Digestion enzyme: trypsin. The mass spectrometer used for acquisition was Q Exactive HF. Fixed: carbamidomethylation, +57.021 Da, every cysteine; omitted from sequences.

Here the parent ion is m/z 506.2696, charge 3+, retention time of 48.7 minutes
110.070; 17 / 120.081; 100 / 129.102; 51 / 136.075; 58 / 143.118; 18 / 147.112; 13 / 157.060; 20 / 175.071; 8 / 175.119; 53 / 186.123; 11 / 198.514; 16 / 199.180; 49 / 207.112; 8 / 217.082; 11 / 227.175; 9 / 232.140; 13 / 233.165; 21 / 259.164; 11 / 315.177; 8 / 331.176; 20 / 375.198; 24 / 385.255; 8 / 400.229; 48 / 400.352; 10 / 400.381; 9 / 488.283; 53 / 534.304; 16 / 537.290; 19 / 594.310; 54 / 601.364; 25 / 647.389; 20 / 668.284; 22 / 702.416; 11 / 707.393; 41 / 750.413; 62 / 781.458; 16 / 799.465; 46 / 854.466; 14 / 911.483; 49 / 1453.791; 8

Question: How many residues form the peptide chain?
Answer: 13 residues.

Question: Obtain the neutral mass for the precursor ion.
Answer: 1515.787 Da, i.e. (m/z − 1.00728) × 3.

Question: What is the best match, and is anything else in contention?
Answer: ILTDYGFIGHPQR (prob. 0.99)

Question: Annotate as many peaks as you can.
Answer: 110.070 [imm. H] | 120.081 [imm. F] | 136.075 [imm. Y] | 175.119 [y1] | 199.180 [a2] | 217.082 [int TD] | 227.175 [b2] | 400.229 [y3] | 537.290 [y4] | 594.310 [y5] | 707.393 [y6] | 854.466 [y7] | 911.483 [y8]